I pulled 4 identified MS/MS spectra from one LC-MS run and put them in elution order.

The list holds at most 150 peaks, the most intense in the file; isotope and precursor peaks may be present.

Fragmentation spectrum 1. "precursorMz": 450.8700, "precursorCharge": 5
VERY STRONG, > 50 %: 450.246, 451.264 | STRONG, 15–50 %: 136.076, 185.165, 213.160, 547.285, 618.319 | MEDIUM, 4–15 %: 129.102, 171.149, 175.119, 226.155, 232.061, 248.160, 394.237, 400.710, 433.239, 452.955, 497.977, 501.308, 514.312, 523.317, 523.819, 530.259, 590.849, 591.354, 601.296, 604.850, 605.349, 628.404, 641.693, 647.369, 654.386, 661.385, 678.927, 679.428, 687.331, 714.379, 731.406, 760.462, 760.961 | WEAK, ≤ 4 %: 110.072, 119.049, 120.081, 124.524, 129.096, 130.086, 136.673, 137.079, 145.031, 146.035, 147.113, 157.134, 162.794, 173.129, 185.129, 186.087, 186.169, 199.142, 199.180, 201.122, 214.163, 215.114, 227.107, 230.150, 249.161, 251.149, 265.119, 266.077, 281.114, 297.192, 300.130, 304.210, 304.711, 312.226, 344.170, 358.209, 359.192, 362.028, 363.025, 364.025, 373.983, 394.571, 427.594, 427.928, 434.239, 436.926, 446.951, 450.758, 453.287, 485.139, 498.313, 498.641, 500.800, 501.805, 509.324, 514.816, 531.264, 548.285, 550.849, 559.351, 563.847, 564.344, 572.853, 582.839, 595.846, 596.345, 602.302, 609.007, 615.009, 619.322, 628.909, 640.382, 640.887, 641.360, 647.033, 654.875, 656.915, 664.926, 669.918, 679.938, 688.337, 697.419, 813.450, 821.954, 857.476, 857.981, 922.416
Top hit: IVVPKAAIVARHTYLANGQTK [secure]
Calculated monoisotopic mass: 2249.3008 Da; Explained intensity: 41%; Order not shown by the fragments: I1-V2, P4-K5, A7-H12, G18-Q19
What each peak is:
y(1): 147.11
y(2): 248.16
y(4): 433.24
y(5): 547.29
y(6): 618.32
y(7): 731.41
y(15)²⁺: 821.95
y(16)²⁺: 857.48
y(18)³⁺: 647.03
b(2): 213.16
b(3): 312.23
b(12)²⁺: 628.40
b(13)²⁺: 678.93
b(13)³⁺: 452.96
b(14)²⁺: 760.46
y(1)-H2O: 129.10
y(1)-NH3: 130.09
y(2)-H2O: 230.15
y(3)-H2O: 358.21
y(3)-NH3: 359.19
y(5)-NH3: 530.26
y(6)-NH3: 601.30
y(7)-NH3: 714.38
y(15)-NH3²⁺: 813.45
b(13)-H2O²⁺: 669.92
a(2): 185.17
internal-AI-CO: 157.13
internal-VV-CO: 171.15
internal-AI: 185.13
internal-AN: 186.09
internal-VV: 199.14
internal-PK: 226.16
internal-TY: 265.12
internal-PKA: 297.19
internal-NGQ: 300.13
imm(H): 110.07
imm(Y): 136.08
imm(Y) iso1: 137.08
a(2) iso1: 186.17
b(2) iso1: 214.16
y(2) iso1: 249.16
y(4) iso1: 434.24
b(13)³⁺ iso1: 453.29
y(5)-NH3 iso1: 531.26
y(5) iso1: 548.29
y(6)-NH3 iso1: 602.30
y(6) iso1: 619.32
b(12)²⁺ iso1: 628.91
y(18)³⁺ iso1: 647.37
b(13)²⁺ iso1: 679.43
b(14)²⁺ iso1: 760.96

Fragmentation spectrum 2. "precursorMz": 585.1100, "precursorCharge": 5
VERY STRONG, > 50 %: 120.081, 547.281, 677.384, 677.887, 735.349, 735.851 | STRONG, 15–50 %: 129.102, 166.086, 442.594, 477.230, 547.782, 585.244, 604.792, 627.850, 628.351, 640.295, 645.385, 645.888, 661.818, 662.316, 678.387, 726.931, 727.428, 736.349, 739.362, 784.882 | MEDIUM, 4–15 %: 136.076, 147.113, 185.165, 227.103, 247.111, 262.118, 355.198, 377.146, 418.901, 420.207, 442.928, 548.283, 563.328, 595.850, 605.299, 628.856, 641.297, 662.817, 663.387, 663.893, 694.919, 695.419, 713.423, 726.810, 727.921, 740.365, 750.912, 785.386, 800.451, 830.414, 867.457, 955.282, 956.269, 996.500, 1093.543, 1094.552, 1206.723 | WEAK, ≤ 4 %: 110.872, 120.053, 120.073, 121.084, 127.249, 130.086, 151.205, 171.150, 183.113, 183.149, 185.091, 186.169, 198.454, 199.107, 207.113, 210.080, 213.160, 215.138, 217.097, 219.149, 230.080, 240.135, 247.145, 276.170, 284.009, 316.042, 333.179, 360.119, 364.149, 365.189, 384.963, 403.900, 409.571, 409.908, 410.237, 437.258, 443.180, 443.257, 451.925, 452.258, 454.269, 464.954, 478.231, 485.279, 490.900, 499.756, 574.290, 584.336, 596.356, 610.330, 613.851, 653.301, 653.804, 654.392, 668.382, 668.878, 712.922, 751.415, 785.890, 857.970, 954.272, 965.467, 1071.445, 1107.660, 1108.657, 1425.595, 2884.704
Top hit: VM(ox)FKKIKSFEVVFNDPEKVYGSGEK [secure]
Calculated monoisotopic mass: 2920.5045 Da; Explained intensity: 72%; Order not shown by the fragments: V1-M2, F3-F9, G23-E24
What each peak is:
y(1): 147.11
y(3): 333.18
y(4): 420.21
y(5): 477.23
y(6): 640.30
y(7): 739.36
y(8): 867.46
y(9): 996.50
y(10): 1093.54
y(10)²⁺: 547.28
y(10)³⁺: 365.19
y(11)²⁺: 604.79
y(12)²⁺: 661.82
y(13)²⁺: 735.35
y(14)²⁺: 784.88
b(2): 247.11
b(9)²⁺: 563.33
b(10)²⁺: 627.85
b(10)³⁺: 418.90
b(11)²⁺: 677.38
b(11)³⁺: 451.93
b(13)²⁺: 800.45
b(15)³⁺: 610.33
y(1)-H2O: 129.10
y(1)-NH3: 130.09
y(12)-NH3²⁺: 653.30
b(2)-CH4SO: 183.11
b(11)-H2O²⁺: 668.38
internal-PE-CO: 199.11
internal-VF-CO: 219.15
internal-PE: 227.10
internal-VF: 247.15
internal-FN: 262.12
internal-FK: 276.17
internal-PEK: 355.20
internal-SFE: 364.15
internal-FND: 377.15
internal-PEKV: 454.27
imm(F): 120.08
imm(Y): 136.08
imm(F) iso1: 121.08
b(11)³⁺ iso1: 452.26
y(5) iso1: 478.23
y(10)²⁺ iso1: 547.78
y(10)²⁺ iso2: 548.28
y(11)²⁺ iso1: 605.30
b(10)²⁺ iso1: 628.35
b(10)²⁺ iso2: 628.86
y(6) iso1: 641.30
y(12)-NH3²⁺ iso1: 653.80
y(12)²⁺ iso1: 662.32
y(12)²⁺ iso2: 662.82
b(11)-H2O²⁺ iso1: 668.88
b(11)²⁺ iso1: 677.89
b(11)²⁺ iso2: 678.39
y(13)²⁺ iso1: 735.85
y(13)²⁺ iso2: 736.35
y(7) iso1: 740.37
y(14)²⁺ iso1: 785.39
y(14)²⁺ iso2: 785.89
y(10) iso1: 1094.55

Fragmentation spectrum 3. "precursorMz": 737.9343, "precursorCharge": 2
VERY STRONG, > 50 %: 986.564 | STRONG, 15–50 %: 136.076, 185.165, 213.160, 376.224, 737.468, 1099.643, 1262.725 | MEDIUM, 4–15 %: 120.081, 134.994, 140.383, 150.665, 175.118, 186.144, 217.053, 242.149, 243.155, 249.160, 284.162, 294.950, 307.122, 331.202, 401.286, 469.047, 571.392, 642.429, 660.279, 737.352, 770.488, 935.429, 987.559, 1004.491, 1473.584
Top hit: IVYISEQAAVLLR [secure]
Calculated monoisotopic mass: 1473.8555 Da; Explained intensity: 59%; Order not shown by the fragments: I1-V2, S5-E6, A9-V10
What each peak is:
y(1): 175.12
y(3): 401.29
y(5): 571.39
y(6): 642.43
y(7): 770.49
y(9): 986.56
y(10): 1099.64
b(2): 213.16
b(3): 376.22
a(2): 185.17
internal-AAV: 242.15
imm(Y): 136.08
y(9) iso1: 987.56

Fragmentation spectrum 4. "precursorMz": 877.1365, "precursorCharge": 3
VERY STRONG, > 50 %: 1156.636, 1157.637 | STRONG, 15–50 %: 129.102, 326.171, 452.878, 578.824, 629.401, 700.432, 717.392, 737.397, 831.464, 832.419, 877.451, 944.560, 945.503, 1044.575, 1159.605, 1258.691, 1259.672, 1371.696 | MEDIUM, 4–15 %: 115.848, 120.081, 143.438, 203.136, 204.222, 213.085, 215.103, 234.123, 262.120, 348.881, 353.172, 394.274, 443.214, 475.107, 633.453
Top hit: KNFEVVDLVDVNTPDLMAPVSAKK [probable]
Calculated monoisotopic mass: 2628.3833 Da; Explained intensity: 73%; Order not shown by the fragments: K1-V6, V11-T13, P14-D15, P19-K24
What each peak is:
y(6): 629.40
y(7): 700.43
y(8): 831.46
y(9): 944.56
y(11): 1156.64
y(11)²⁺: 578.82
b(6): 717.39
b(7): 832.42
b(8): 945.50
b(9): 1044.58
b(10): 1159.61
y(1)-H2O: 129.10
internal-PD: 213.09
internal-VD: 215.10
internal-NF-CO: 234.12
internal-NF: 262.12
internal-PDL: 326.17
internal-EVVD: 443.21
imm(F): 120.08
y(11) iso1: 1157.64

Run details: Species of origin: Homo sapiens. The digest was prepared with trypsin. MS2 fragmentation method: HCD.